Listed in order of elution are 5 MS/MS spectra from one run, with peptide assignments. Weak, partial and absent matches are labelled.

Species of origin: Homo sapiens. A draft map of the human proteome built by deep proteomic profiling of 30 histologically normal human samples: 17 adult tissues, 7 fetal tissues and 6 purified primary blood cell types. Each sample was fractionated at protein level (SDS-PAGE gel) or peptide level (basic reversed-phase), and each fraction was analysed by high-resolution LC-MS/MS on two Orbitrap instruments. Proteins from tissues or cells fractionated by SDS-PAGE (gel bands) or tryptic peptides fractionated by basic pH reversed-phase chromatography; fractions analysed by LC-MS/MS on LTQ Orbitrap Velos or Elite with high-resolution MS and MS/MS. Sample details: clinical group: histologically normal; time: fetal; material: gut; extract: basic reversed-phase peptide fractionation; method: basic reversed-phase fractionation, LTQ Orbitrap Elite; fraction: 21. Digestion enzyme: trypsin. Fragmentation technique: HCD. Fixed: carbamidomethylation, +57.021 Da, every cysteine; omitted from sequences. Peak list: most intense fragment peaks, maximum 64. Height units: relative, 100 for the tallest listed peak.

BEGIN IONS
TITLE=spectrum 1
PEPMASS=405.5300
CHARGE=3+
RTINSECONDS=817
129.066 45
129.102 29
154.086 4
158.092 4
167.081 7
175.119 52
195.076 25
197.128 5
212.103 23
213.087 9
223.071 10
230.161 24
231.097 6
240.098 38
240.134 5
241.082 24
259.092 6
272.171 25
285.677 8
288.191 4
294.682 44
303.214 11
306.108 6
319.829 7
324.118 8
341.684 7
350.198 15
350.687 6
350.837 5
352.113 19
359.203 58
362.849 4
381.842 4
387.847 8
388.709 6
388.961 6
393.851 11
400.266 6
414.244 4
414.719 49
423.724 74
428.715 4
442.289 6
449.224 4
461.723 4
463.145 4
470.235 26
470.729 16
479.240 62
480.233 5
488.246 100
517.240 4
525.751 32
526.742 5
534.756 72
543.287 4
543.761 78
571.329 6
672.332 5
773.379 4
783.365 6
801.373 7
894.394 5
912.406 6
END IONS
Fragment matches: y1 at 175.119, y2 at 303.214, y3^2+ at 230.161, y4^2+ at 294.682, y5^2+ at 359.203, y6^2+ at 423.724, y7^2+ at 488.246, b2 at 240.098, y1-NH3 at 158.092, y3-NH3 at 442.289, y4-NH3 at 571.329, y4-H2O^2+ at 285.677, y5-H2O^2+ at 350.198, y5-NH3^2+ at 350.687, y6-H2O^2+ at 414.719, y7-H2O^2+ at 479.240, y8-NH3^2+ at 543.761, b2-NH3 at 223.071, b3-NH3 at 352.113, a2 at 212.103, int. EE-CO at 231.097, int. EE-H2O at 241.082, int. EE at 259.092, int. ERK at 414.244, int. EERK at 543.287
ID: (pyro)-QQEEEERKR - 99%
Elemental formula: C48H79N17O20
Calculated monoisotopic mass: 1213.5687 Da
Cleavages seen: 7 of 8
Protein's organism: Homo sapiens
Observed mass: 1213.568 Da

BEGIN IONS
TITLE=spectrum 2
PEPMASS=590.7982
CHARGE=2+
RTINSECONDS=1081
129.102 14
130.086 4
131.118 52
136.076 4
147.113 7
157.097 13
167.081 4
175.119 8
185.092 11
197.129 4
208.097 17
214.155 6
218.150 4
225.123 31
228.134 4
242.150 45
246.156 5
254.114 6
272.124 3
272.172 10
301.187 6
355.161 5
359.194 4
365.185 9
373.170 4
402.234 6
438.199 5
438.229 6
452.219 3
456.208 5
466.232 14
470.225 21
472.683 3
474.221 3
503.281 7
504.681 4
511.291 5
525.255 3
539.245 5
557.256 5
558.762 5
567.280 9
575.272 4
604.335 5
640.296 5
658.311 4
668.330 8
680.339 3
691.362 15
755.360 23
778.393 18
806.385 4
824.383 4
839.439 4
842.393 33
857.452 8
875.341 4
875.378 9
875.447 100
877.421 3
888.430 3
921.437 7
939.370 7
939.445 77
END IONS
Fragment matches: y1 at 147.113, y2 at 218.150, y3 at 365.185, y4 at 466.232, y5 at 567.280, y6 at 668.330, y7 at 755.360, y8 at 842.393, y9 at 939.445, y9^2+ at 470.225, b2 at 242.150, y1-H2O at 129.102, y1-NH3 at 130.086, y3-CH4SO at 301.187, y4-CH4SO at 402.234, y5-CH4SO at 503.281, y7-CH4SO at 691.362, y8-CH4SO at 778.393, y8-H2O at 824.383, y9-CH4SO at 875.447, y9-H2O at 921.437, y9-CH4SO^2+ at 438.229, y10-H2O^2+ at 525.255, b2-NH3 at 225.123, a2 at 214.155, int. PS-CO at 157.097, int. PS-H2O at 167.081, int. PS at 185.092, int. PSS-H2O at 254.114, int. PSS at 272.124, int. PSST at 373.170, int. PSSTT at 474.221
ID: LQPSSTTTM(ox)AK - 99%
Elemental formula: C48H85N13O19S
Calculated monoisotopic mass: 1179.5805 Da
Cleavages seen: 9 of 10
Protein's organism: Homo sapiens
Observed mass: 1179.582 Da

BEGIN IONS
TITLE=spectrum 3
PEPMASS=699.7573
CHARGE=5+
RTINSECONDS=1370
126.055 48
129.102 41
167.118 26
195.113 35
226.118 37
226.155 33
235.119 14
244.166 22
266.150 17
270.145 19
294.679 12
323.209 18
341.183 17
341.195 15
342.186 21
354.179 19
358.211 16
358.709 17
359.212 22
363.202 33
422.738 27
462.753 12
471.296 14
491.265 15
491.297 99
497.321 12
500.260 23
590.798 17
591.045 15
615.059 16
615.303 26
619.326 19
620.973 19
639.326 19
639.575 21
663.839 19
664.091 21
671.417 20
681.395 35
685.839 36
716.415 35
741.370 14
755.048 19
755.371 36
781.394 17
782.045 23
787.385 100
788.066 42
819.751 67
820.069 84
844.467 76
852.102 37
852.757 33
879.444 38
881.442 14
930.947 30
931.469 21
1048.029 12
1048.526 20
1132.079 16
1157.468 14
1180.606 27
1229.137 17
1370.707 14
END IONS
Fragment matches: y3 at 341.195, y8 at 879.444, y12^2+ at 685.839, y16^2+ at 930.947, y16^3+ at 620.973, y20^3+ at 755.048, y21^3+ at 787.385, y22^3+ at 819.751, y23^3+ at 852.102, b2 at 226.155, b3 at 323.209, b5 at 491.297, b6^2+ at 294.679, b7 at 716.415, b7^2+ at 358.709, b8 at 844.467, b8^2+ at 422.738, y1-H2O at 129.102, b9-NH3^2+ at 462.753, int. PPA at 266.150, int. PQQ at 354.179, int. PPPA at 363.202, int. PPAPQ at 491.265, int. PPAPH at 500.260, int. PPAPQQ at 619.326
ID: KPPPAPQQPPPPPAPHPQQHPQ(deam)QHPQNQAHGK - 45%; or KPPPAPQQPPPPPAPHPQQHPQQ(deam)HPQNQAHGK - 40%
These differ only in where the modification sits.
Protein's organism: Homo sapiens
Observed mass: 3493.750 Da

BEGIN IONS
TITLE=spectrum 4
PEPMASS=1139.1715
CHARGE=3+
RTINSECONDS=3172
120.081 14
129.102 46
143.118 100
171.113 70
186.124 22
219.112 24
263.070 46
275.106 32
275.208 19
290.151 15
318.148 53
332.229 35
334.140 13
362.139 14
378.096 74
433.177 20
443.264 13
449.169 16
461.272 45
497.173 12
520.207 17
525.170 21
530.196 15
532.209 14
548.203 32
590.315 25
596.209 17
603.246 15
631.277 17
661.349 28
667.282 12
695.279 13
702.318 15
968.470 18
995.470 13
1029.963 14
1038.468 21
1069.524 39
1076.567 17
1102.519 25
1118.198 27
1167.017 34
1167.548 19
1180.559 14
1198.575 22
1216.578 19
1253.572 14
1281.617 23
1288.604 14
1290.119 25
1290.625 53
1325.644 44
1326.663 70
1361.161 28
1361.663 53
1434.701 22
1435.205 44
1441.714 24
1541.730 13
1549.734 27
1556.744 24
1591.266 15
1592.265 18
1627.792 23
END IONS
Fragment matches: y2 at 275.208, y3 at 332.229, y4 at 461.272, y5 at 590.315, y6 at 661.349, y19^2+ at 1167.017, b2 at 171.113, b3 at 318.148, b4 at 433.177, b5 at 548.203, y1-H2O at 129.102, y4-H2O at 443.264, b5-H2O at 530.196, b6-CH4SO at 631.277, a2 at 143.118, a3 at 290.151, a5 at 520.207, int. DFA at 334.140, int. VM(ox)D at 362.139, int. M(ox)DD at 378.096, int. DDFA at 449.169, imm(F) at 120.081
ID: AVM(ox)DDFAAFVEKCCKADDKETCFAEEGKK - 90%
Elemental formula: C144H223N37O51S4
Calculated monoisotopic mass: 3414.4877 Da
Cleavages seen: 10 of 28
Protein's organism: Homo sapiens
Observed mass: 3414.493 Da

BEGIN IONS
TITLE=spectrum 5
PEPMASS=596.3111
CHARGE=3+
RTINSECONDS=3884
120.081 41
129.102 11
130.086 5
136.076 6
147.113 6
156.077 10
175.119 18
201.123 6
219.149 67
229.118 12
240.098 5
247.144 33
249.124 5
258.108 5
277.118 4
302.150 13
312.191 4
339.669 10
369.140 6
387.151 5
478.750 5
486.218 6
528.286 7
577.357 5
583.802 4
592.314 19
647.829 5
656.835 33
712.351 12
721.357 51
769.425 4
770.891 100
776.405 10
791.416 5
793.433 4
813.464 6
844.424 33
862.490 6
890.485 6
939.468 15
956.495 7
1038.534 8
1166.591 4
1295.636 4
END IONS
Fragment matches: y1 at 175.119, y4 at 577.357, y6 at 793.433, y7 at 956.495, y7^2+ at 478.750, y8^2+ at 528.286, y9^2+ at 592.314, y10^2+ at 656.835, y11^2+ at 721.357, y12^2+ at 770.891, y13^2+ at 844.424, b2 at 247.144, y6-NH3 at 776.405, y7-NH3 at 939.468, y8-NH3 at 1038.534, y9-NH3 at 1166.591, y9-NH3^2+ at 583.802, y10-NH3 at 1295.636, y10-H2O^2+ at 647.829, y11-H2O^2+ at 712.351, a2 at 219.149, int. VE-CO at 201.123, int. VE at 229.118, int. EQ-H2O at 240.098, int. EF-CO at 249.124, int. EQ at 258.108, int. EF at 277.118, int. EEQ-H2O at 369.140, int. EEQ at 387.151, int. VEEQ at 486.218, imm(F) at 120.081, imm(Y) at 136.076
ID: VFVEEQVYSEFVRR - 99%
Elemental formula: C82H123N21O24
Calculated monoisotopic mass: 1785.9050 Da
Cleavages seen: 10 of 13
Protein's organism: Homo sapiens
Observed mass: 1785.911 Da